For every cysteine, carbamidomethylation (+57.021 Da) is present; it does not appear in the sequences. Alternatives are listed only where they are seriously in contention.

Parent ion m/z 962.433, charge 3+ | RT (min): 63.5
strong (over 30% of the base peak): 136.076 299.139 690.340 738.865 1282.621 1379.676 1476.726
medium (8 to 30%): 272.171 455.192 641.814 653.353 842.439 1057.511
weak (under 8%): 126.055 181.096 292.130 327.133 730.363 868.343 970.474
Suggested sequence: YYQAGSSEMFGSTPPPQSESTPFHPR
Estimated probability: 90%
Backbone bonds with an ion: 9 of 25
Protein match: GDP-mannose 4,6-dehydratase (A0A3Q7FVH6)
Species: Solanum lycopersicum
Measured neutral mass: 2884.277 Da
Identified fragments:
* 136.08 = Y immonium
* 272.17 = y2
* 292.13 = internal YQ
* 299.14 = a2
* 327.13 = b2
* 455.19 = b3
* 641.81 = y11++
* 653.35 = y5
* 690.34 = y12++
* 730.36 = y13-NH3++
* 738.87 = y13++
* 868.34 = b8-H2O
* 970.47 = y8
* 1057.51 = y9
* 1282.62 = y11
* 1379.68 = y12
* 1476.73 = y13

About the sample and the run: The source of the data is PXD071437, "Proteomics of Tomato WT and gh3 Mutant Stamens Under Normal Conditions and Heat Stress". Biological source: Solanum lycopersicum. Sample details: strain: Micro-Tom; material: stamens from 10 mm floral buds. Proteins were digested with trypsin. Acquisition instrument: Q Exactive.